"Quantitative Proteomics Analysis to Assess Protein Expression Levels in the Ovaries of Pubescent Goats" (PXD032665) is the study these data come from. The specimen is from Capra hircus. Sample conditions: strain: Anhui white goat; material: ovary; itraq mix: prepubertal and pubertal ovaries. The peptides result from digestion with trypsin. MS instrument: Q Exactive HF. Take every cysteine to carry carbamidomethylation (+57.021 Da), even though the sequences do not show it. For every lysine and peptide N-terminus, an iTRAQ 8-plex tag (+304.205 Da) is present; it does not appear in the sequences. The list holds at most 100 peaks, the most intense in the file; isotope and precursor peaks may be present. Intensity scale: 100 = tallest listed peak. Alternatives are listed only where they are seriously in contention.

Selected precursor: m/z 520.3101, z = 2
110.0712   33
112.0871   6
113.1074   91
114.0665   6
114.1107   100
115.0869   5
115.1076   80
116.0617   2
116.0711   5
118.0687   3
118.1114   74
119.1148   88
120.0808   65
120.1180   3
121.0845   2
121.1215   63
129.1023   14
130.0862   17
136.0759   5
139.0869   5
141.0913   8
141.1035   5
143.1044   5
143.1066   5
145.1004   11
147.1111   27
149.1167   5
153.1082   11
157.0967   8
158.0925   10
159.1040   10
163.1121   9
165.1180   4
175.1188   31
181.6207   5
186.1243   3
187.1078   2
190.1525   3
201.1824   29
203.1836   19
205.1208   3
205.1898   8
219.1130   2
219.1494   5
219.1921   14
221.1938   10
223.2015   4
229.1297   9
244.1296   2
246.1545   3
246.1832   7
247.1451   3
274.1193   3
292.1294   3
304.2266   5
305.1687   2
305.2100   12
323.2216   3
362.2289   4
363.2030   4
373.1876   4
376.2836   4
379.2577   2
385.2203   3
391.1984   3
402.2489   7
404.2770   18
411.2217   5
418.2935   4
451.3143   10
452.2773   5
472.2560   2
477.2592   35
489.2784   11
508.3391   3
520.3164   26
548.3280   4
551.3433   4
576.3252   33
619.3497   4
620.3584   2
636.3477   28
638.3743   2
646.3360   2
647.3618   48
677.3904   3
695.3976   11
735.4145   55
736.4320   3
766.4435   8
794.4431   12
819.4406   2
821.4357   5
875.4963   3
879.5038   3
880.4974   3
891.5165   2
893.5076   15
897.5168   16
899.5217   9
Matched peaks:
175.12: y1
246.15: y2
402.25: y4
489.28: y5
636.35: y6
404.28: b1
551.34: b2
638.37: b3
695.40: b4
158.09: y1-NH3
229.13: y2-NH3
385.22: y4-NH3
472.26: y5-NH3
677.39: b4-H2O
376.28: a1
520.32: precursor++
112.09: Imm-R-NH3
305.21: intact tag
113.11: tag reporter
114.11: tag reporter
115.11: tag reporter
118.11: tag reporter
119.11: tag reporter
120.12: tag reporter
121.12: tag reporter
Candidate peptides:
1) VFSGVAR: very high, 99%
Mods: only the fixed ones
Residues the ladder does not order: none